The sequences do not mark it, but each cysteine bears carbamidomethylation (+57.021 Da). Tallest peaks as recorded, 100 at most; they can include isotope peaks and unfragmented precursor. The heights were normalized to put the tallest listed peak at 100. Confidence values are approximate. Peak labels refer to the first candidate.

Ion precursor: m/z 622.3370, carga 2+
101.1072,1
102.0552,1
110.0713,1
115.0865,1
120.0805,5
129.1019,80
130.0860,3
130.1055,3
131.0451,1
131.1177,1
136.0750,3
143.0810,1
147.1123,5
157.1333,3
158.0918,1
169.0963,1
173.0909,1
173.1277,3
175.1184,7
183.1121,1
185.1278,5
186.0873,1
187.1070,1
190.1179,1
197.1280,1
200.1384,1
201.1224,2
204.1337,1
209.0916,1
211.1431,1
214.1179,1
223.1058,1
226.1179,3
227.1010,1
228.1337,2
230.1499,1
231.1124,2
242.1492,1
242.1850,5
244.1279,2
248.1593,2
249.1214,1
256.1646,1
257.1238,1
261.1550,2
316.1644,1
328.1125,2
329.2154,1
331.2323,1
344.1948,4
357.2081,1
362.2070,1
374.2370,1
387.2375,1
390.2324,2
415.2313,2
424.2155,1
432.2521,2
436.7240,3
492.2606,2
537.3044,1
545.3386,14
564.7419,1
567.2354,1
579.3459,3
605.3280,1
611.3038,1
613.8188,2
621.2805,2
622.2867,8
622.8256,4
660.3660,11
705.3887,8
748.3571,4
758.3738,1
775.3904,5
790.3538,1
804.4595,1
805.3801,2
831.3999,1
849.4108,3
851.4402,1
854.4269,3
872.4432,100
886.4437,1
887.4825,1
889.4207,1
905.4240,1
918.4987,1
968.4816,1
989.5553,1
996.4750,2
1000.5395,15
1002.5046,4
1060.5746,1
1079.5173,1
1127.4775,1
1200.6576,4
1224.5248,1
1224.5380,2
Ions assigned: 175.1184 = y_1; 432.2521 = y_4; 545.3386 = y_5; 660.3660 = y_6; 775.3904 = y_7; 872.4432 = y_8; 436.7240 = y_8²⁺; 1000.5395 = y_9; 131.0451 = b_1; 244.1279 = b_2; 158.0918 = y_1-NH3; 415.2313 = y_4-NH3; 854.4269 = y_8-H2O; 492.2606 = y_9-NH3²⁺; 226.1179 = b_2-H2O; 613.8188 = precursor-NH3²⁺; 173.1277 = internal-SL-CO; 183.1121 = internal-SL-H2O; 201.1224 = internal-SL; 242.1850 = internal-LK; 328.1125 = internal-PDD; 101.1072 = imm(K)
Plausible peptides:
1. (carb)-SLKPDDLGSLR (prob. 85%)
Calculated monoisotopic mass: 1242.6568 Da
From protein: Ras GTPase-activating protein 3 (RASA3, Q14644)
Protein's organism: Homo sapiens
Order not fixed by the main ion series: G8-L10

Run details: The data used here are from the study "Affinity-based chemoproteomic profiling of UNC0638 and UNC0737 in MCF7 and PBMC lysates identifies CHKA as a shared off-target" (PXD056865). The sample originates from Homo sapiens. Experimental condition: strain: peripheral blood mononuclear cells; material: whole cell lysate; extract: affinity pull-down on immobilised UNC0965 (biotinylated UNC0638). Digestion protease: trypsin. The instrument in this experiment was Q Exactive. The software merged each recognised isotope cluster into one peak at charge 1.